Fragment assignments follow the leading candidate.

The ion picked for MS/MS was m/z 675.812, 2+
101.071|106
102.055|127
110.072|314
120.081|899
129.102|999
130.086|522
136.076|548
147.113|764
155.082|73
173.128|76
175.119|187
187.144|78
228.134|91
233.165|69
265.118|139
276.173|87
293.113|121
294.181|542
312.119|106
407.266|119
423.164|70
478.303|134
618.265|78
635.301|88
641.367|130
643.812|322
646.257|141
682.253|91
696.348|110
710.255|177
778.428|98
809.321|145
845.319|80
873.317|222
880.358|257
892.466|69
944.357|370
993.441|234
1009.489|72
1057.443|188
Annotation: 101.071 = imm(Q), 102.055 = imm(E), 110.072 = imm(H), 120.081 = imm(F), 129.102 = y(1)-H2O, 130.086 = y(1)-NH3, 136.076 = imm(Y), 147.113 = y(1), 155.082 = a(2), 276.173 = y(2)-H2O, 294.181 = y(2), 312.119 = b(3), 407.266 = y(3), 478.303 = y(4), 641.367 = y(5), 643.812 = parent-CH4SO^2, 646.257 = b(6)-CH4SO, 710.255 = b(6), 778.428 = y(6), 809.321 = b(7)-CH4SO, 845.319 = a(7), 873.317 = b(7), 880.358 = b(8)-CH4SO, 892.466 = y(7), 944.357 = b(8), 993.441 = b(9)-CH4SO, 1057.443 = b(9)
Candidate: (-17.03)-QAEM(+15.99)NHYALFK
Reliability: confident, 99%
Other possibilities: none close
Formula: C61H87N15O18S
Calculated monoisotopic mass: 1349.6074 Da
Cleavages seen: 8 of 10
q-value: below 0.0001
Source protein: Protein Njmu-R1 (C17orf75, Q9HAS0)
Taxon: Homo sapiens
Order not shown by the fragments: Q1-E3

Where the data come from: This sample is of Homo sapiens origin. Conditions of this sample: strain: VCaP; material: prostate cancer cell line. Enzymatic digestion was performed using trypsin. The instrument in this experiment was Q Exactive Plus; ions were fragmented by HCD.